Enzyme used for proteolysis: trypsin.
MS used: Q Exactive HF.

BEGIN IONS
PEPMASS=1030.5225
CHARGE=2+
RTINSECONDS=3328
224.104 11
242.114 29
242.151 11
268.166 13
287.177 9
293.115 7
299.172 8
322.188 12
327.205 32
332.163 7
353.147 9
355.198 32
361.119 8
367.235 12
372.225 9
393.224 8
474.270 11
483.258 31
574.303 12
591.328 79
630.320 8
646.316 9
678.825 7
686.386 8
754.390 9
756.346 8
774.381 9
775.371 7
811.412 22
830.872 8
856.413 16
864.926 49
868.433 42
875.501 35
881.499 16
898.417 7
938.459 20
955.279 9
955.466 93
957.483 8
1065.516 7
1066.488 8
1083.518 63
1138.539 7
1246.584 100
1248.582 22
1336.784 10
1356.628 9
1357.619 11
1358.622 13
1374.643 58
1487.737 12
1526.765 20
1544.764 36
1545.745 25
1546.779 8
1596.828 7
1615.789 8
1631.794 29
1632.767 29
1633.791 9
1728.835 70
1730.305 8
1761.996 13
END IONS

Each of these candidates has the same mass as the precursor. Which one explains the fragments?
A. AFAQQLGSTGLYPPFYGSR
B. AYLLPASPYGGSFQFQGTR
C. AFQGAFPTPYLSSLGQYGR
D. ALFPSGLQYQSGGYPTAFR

It's D: ALFPSGLQYQSGGYPTAFR.

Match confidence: firm
Marked peaks:
| m/z | ion |
|---|---|
| 322.188 | y2 |
| 393.224 | y3 |
| 591.328 | y5 |
| 754.390 | y6 |
| 811.412 | y7 |
| 868.433 | y8 |
| 955.466 | y9 |
| 1083.518 | y10 |
| 1246.584 | y11 |
| 1374.643 | y12 |
| 1487.737 | y13 |
| 1544.764 | y14 |
| 1631.794 | y15 |
| 1728.835 | y16 |
| 864.926 | y16^2+ |
| 938.459 | y17^2+ |
| 686.386 | b7 |
| 574.303 | y5-17 |
| 1065.516 | y10-18 |
| 1066.488 | y10-17 |
| 1356.628 | y12-18 |
| 1357.619 | y12-17 |
| 678.825 | y12-18^2+ |
| 1526.765 | y14-18 |
| 856.413 | y16-17^2+ |
| 224.104 | int. PSG-18 |
| 242.114 | int. PSG |
| 242.151 | int. LQ |
| 299.172 | int. GLQ |
| 332.163 | int. FPS |
| 355.198 | int. PSGL |
| 483.258 | int. PSGLQ |
| 1358.622 | y12-17 isotope |